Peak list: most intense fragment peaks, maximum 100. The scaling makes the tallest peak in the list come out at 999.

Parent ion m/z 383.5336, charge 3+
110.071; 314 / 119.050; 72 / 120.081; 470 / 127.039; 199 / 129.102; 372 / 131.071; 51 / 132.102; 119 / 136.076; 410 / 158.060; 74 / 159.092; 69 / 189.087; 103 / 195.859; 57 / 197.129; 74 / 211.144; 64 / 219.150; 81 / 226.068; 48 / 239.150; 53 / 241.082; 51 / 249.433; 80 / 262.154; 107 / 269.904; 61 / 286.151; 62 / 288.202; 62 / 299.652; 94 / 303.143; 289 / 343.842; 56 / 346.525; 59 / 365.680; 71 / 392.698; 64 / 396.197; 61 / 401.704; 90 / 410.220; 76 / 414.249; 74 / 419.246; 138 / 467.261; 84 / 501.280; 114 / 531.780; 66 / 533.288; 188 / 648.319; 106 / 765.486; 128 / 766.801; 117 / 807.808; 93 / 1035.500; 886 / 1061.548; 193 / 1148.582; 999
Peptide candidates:
1) SERKDNMRL (prob. 99%)
Mods: none
Chemical formula: C45H81N17O16S
Calculated monoisotopic mass: 1147.5768 Da
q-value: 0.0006
Source protein: Integrin alpha-11 (ITGA11, Q9UKX5)
Neutral mass: 1147.579 Da
Order not shown by the fragments: E2-K4
Assigned peaks: 1148.582 is parent+, 1061.548 is y8+, 533.288 is y4+, 419.246 is y3+, 132.102 is y1+, 501.280 is b4+, 648.319 is y5+, 189.087 is a2+, 299.652 is b5-H2O++, 365.680 is b6++, 288.202 is y2+

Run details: Material from Homo sapiens was analysed. Sample conditions: material: primary tumor tissue (large intestine); clinical group: colorectal adenocarcinoma; extract: HLA class I peptides (W6/32 immunoprecipitation). Keep in mind that nobody digested this sample with a protease before measuring it. The instrument used was Orbitrap Ascend.